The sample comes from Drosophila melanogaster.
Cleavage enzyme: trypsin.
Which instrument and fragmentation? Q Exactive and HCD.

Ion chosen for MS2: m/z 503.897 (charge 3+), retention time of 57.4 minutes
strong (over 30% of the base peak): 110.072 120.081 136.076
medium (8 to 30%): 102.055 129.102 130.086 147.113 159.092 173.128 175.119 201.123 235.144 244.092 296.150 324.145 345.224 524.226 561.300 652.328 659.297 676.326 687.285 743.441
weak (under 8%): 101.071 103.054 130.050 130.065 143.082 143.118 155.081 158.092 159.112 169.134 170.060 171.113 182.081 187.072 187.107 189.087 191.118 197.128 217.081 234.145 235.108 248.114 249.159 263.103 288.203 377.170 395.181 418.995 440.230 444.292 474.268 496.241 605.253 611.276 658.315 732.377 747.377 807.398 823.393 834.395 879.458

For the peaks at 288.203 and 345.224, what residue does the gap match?
Observed difference: 57.021. Matching residue: glycine (G). Residue mass: 57.021.

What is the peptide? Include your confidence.
HWAEYFDSEGIR, 0.99

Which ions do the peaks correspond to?
imm(E): 102.055
imm(H): 110.072
imm(F): 120.081
imm(Y): 136.076
GI-CO internal: 143.118
y1-NH3: 158.092
imm(W): 159.092
GI internal: 171.113
y1: 175.119
EG internal: 187.072
b3-H2O++: 189.087
SE internal: 217.081
FD-CO internal: 235.108
FD internal: 263.103
y2: 288.203
a2: 296.150
b2: 324.145
y3: 345.224
b3-H2O: 377.170
b3: 395.181
y4: 474.268
b4: 524.226
y5: 561.300
y6-H2O: 658.315
y6-NH3: 659.297
y6: 676.326
b5: 687.285
y7: 823.393